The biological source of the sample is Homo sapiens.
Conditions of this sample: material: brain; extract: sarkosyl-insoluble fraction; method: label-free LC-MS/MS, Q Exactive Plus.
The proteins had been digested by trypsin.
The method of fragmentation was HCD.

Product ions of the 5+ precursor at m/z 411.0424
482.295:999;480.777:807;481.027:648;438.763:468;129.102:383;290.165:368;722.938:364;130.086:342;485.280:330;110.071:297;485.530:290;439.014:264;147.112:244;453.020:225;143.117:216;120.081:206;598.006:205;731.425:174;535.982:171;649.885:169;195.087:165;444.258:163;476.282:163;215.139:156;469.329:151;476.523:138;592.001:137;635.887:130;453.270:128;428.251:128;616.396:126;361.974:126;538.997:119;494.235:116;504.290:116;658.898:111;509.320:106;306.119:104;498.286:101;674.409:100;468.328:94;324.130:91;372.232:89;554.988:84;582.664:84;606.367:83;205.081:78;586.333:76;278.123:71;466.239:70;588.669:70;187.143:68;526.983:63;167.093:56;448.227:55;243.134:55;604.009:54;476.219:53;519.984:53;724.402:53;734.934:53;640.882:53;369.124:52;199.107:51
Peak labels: 110.071 imm(H); 129.102 y1-H2O+; 130.086 y1-NH3+; 147.112 y1+; 215.139 a2+; 243.134 b2+; 306.119 internal-EGH-H2O; 324.130 internal-EGH; 428.251 y4+; 466.239 a5+; 476.219 b5-H2O+; 482.295 y13+++; 494.235 b5+; 519.984 y14+++; 538.997 y15+++; 674.409 y12++; 722.938 y13++
Best hit: LEGHGLPANLPRRLVPPSK, probability 90%
Modified residues: none | Molecular formula: C92H155N29O24 | Mass error: -2.1 ppm | Bond coverage: 7 of 18 | Taxon: Homo sapiens